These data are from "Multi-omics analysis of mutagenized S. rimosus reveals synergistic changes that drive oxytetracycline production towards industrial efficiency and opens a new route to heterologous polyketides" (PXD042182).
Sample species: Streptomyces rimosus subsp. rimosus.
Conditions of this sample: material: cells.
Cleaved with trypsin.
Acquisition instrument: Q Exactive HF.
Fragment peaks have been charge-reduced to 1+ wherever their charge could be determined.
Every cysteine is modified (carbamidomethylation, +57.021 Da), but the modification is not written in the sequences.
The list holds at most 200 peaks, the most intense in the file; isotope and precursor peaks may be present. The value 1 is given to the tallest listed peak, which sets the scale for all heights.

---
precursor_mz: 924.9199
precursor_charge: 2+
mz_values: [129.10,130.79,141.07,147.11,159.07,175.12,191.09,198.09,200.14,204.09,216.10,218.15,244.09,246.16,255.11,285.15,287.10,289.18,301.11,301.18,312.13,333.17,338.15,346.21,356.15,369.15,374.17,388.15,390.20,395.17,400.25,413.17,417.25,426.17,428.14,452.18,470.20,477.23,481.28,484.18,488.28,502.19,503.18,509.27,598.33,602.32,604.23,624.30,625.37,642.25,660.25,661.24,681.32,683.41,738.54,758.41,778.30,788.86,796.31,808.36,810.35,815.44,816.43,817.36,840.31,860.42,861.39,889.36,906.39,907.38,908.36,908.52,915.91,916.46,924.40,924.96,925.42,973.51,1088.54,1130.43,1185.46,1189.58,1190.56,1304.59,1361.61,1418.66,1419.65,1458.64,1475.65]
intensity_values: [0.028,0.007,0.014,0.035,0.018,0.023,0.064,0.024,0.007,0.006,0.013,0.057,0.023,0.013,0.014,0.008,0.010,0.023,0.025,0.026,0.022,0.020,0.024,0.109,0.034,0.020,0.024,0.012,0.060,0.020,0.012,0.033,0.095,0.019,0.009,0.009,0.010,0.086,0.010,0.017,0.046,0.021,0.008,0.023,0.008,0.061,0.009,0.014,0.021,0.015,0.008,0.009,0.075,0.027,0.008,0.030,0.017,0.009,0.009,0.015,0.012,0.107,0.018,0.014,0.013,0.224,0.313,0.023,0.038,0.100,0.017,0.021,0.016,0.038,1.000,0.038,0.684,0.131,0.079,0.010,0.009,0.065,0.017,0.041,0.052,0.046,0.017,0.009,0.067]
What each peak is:
y1 +K: 147.11
y2 +A: 218.15
y3 +A: 289.18
y4 +G: 346.21
y5 +A: 417.25
y6 +A: 488.28
y7 +N: 602.32
y9 +GV: 758.41
y10 +G: 815.44
y11 +T: 916.46
y12 +G: 973.51
y13 +N(deam): 1088.54
y14 +T: 1189.58
y15 +D: 1304.59
y16 +G: 1361.61
y16^2: 681.32
y17 +G: 1418.66
y18 +G: 1475.65
y19^2 +T: 788.86
y20^2 +G: 817.36
b2 +GT: 159.07
b3 +G: 216.10
b5 +GT: 374.17
b9: 660.25
y1-H2O: 129.10
y2-H2O: 200.14
y18-NH3: 1458.64
y20-H2O^2: 808.36
b2-H2O: 141.07
b3-H2O: 198.09
b4-H2O: 255.11
b5-H2O: 356.15
b6-H2O: 413.17
b7-H2O: 470.20
b9-H2O: 642.25
b15-H2O: 1130.43
p-H2O^2: 915.91
VNA internal: 285.15
GGGD internal: 287.10
Putative peptide: GTGGTGGGDTN(deam)GTGGVNAAGAAK
Reliability: high
Other contenders: nothing close
Modifications: deamidation on N11 | Calculated monoisotopic mass: 1847.8246 Da | Mass error: +0.4 ppm | Bond coverage: 20 of 22 | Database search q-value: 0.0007 | Protein match: NADH-quinone oxidoreductase subunit C (nuoC1, A0ABY3Z4Q6) | Protein positions: 7-29 | Precursor neutral mass: 1847.825 Da | Order not shown by the fragments: G1-T2, G15-V16